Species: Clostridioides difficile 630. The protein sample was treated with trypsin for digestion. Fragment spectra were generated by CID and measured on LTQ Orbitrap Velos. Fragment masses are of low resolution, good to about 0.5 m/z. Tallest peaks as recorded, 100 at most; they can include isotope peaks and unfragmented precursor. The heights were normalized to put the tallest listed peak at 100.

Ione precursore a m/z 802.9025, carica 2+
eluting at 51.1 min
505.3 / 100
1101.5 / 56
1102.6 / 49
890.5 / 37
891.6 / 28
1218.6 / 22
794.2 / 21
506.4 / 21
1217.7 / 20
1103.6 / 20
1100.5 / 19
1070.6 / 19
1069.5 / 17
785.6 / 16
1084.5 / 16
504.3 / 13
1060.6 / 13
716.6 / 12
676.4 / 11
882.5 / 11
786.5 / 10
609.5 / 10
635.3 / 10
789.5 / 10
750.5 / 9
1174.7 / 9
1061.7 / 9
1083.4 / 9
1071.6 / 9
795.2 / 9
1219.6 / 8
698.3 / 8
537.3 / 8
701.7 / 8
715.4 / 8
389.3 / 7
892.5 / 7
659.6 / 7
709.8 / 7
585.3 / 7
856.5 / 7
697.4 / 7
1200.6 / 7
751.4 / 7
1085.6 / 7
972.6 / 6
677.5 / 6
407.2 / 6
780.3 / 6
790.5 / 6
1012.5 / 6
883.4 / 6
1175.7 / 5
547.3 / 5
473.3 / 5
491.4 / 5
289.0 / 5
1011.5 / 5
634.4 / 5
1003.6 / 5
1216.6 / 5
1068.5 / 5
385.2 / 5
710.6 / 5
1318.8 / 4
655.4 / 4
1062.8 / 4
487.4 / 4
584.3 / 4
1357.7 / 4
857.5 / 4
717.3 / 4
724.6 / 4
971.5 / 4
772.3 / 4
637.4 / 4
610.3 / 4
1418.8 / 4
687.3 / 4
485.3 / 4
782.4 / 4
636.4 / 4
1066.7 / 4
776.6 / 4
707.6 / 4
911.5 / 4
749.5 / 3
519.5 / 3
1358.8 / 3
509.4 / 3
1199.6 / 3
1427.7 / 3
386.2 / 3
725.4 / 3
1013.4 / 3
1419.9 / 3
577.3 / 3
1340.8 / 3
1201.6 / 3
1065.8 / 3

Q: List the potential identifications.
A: SVDENGITLEEAVTK
Chance of being right: 99%

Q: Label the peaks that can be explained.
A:
- 547.3: y5
- 676.4: y6
- 789.5: y7
- 890.5: y8
- 1003.6: y9
- 1060.6: y10
- 1174.7: y11
- 1418.8: y13
- 715.4: b7
- 1357.7: b13
- 750.5: y14-H2O++
- 584.3: b6-H2O
- 585.3: b6-NH3
- 697.4: b7-H2O
- 698.3: b7-NH3
- 911.5: b9-H2O
- 794.2: prec-H2O++
- 677.5: y6 M+1
- 790.5: y7 M+1
- 1061.7: y10 M+1
- 1175.7: y11 M+1
- 1358.8: b13 M+1
- 1419.9: y13 M+1

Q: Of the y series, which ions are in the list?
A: y5, y6, y7, y8, y9, y10, y11 and y13.